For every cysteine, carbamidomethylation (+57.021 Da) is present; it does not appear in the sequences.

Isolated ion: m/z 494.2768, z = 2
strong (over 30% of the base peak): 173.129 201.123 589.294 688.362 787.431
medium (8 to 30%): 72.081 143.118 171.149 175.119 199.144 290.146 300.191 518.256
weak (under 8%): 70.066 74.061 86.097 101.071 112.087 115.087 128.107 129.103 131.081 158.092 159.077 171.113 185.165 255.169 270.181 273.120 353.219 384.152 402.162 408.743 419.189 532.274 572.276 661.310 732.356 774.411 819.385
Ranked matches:
- TVVVAVEDR [99%]
Mods: none; Calculated monoisotopic mass: 986.5397 Da; Error: -0.6 ppm; Cleavages seen: 7 of 8; Protein match: Small ribosomal subunit protein uS17 (rpsQ, Q0RRR2); Position in protein: 42-50; Neutral mass: 986.539 Da
Interpreted peaks:
173.129	a2
201.123	b2
787.431	y7
589.294	y5
688.362	y6
171.149	int(VV-CO)
175.119	y1
72.081	imm V
300.191	b3
518.256	y4
199.144	int(VV)
290.146	y2
419.189	y3
270.181	int(VVA)
273.120	y2-NH3
74.061	a1
402.162	y3-NH3
112.087	imm R-NH3
158.092	y1-NH3
Likely co-fragmented peptide: GISAEELDR (2+), giving b2 171.113, y4 532.274, y5 661.310, y6 732.356, y7 819.385

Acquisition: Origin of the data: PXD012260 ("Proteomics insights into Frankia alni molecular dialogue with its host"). The sample is from Frankia alni ACN14a. The sample: strain: ACN14a. Peptides were produced with trypsin as the protease. Acquisition was done on Q Exactive.